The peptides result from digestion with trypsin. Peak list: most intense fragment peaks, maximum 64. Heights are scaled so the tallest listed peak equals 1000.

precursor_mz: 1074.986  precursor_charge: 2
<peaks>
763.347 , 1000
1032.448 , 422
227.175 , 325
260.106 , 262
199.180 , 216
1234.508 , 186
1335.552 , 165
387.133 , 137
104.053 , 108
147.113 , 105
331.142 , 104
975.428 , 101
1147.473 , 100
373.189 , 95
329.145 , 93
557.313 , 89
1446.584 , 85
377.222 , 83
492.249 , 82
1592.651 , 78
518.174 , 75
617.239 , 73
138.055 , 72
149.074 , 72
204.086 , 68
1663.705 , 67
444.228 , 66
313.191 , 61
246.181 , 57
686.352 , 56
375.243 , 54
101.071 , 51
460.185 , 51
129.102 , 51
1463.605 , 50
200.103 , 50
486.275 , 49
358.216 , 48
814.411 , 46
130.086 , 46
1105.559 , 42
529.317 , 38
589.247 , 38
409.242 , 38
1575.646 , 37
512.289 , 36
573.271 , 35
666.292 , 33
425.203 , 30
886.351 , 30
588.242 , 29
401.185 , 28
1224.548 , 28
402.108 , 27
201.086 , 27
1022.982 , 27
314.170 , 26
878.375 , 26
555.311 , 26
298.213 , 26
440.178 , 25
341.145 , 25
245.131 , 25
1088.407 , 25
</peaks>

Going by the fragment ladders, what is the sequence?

With m/z 1074.986 and charge 2+, the precursor has a neutral mass of 2147.957 Da.

In the y series, reading runs from the C-terminus and begins at water plus a proton (19.018):
y1 147.113: +128.095 = K
y2 246.181: +99.068 = V
y3 377.222: +131.041 = M
y4 492.249: +115.027 = D
y(n) 666.292: +174.043 = a gap, not read here
y(n) 763.347: +97.055 = P
y(n) 878.375: +115.028 = D
y(n) 975.428: +97.053 = P
y(n) 1032.448: +57.020 = G
y(n) 1147.473: +115.025 = D
y(n) 1234.508: +87.035 = S
y(n) 1335.552: +101.044 = T
y(n) 1463.605: +128.053 = Q
y(n) 1592.651: +129.046 = E
y(n) 1663.705: +71.054 = A
Between the last y ion and the whole peptide (MH+): 485.26 = a gap, not read here

We read the b series from the N-terminus, starting from a proton (1.007):
b2 227.175: +226.168 = a gap consistent with L/I + L/I
b3 358.216: +131.041 = M
b4 486.275: +128.059 = Q
b5 557.313: +71.038 = A
b6 686.352: +129.039 = E
b7 814.411: +128.059 = Q

What the steps support is [226.168]MQAEQTSDGPDP[174.043]DMVK; they leave the rest open.

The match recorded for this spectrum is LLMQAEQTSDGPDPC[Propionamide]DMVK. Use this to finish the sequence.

226.168 Da is LL, whose residues add up to 226.168.
174.043 Da is C[Propionamide], whose residues add up to 174.046.
The peptide's calculated mass is 2147.954 Da.

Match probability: 90%
Labelled peaks: 101.071 -> immonium Q, 104.053 -> immonium M, 129.102 -> y1-H2O, 130.086 -> y1-NH3, 147.113 -> y1, 199.180 -> a2, 200.103 -> int QA, 201.086 -> int AE, 227.175 -> b2, 245.131 -> int LM, 246.181 -> y2, 260.106 -> int MQ, 329.145 -> int QAE, 331.142 -> int MQA, 358.216 -> b3, 373.189 -> int LMQ, 377.222 -> y3, 387.133 -> int DPC[Propionamide], 444.228 -> int LMQA, 460.185 -> int MQAE, 486.275 -> b4, 492.249 -> y4, 518.174 -> int PC[Propionamide]DM, 529.317 -> a5, 557.313 -> b5, 617.239 -> int PC[Propionamide]DMV, 666.292 -> y5, 686.352 -> b6, 763.347 -> y6, 814.411 -> b7, 878.375 -> y7, 975.428 -> y8, 1032.448 -> y9, 1147.473 -> y10, 1234.508 -> y11, 1335.552 -> y12, 1446.584 -> y13-NH3, 1463.605 -> y13, 1592.651 -> y14, 1663.705 -> y15